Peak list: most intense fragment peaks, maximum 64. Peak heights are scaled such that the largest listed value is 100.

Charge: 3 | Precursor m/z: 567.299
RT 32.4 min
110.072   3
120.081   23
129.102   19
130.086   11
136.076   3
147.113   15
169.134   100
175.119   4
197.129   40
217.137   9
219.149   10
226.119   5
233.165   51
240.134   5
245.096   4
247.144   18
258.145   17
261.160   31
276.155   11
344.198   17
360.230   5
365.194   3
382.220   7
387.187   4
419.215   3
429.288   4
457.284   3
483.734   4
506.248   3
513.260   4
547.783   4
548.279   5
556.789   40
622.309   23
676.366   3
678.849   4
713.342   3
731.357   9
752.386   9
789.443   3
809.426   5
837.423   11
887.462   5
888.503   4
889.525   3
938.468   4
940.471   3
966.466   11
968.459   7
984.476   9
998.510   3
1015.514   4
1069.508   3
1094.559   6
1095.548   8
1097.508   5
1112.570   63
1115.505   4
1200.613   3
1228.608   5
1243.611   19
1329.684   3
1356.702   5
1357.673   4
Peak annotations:
- 147.113: y1
- 276.155: y2
- 506.248: y4
- 731.357: y6
- 887.462: y7
- 1015.514: y8
- 1112.570: y9
- 556.789: y9++
- 1243.611: y10
- 622.309: y10++
- 1356.702: y11
- 678.849: y11++
- 752.386: y12++
- 197.129: b2
- 344.198: b3
- 457.284: b4
- 129.102: y1-H2O
- 130.086: y1-NH3
- 258.145: y2-H2O
- 387.187: y3-H2O
- 713.342: y6-H2O
- 1094.559: y9-H2O
- 1095.548: y9-NH3
- 547.783: y9-H2O++
- 548.279: y9-NH3++
- 169.134: a2
- 429.288: a4
- 219.149: int(VF-CO)
- 226.119: int(PQ)
- 233.165: int(FI-CO)
- 247.144: int(VF)
- 261.160: int(FI)
- 360.230: int(VFI)
- 382.220: int(PQR)
- 513.260: int(MPQR)
- 120.081: F immonium
Candidates:
1. PVFIMPQRPQTEEK	secure
Calculated monoisotopic mass: 1698.8763 Da; Share of listed intensity explained: 82%

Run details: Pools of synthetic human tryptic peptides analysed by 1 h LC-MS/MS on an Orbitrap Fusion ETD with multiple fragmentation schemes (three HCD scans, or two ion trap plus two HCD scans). The sample: run type: standard. Precursors were fragmented using HCD. These are synthetic peptides, not a digest.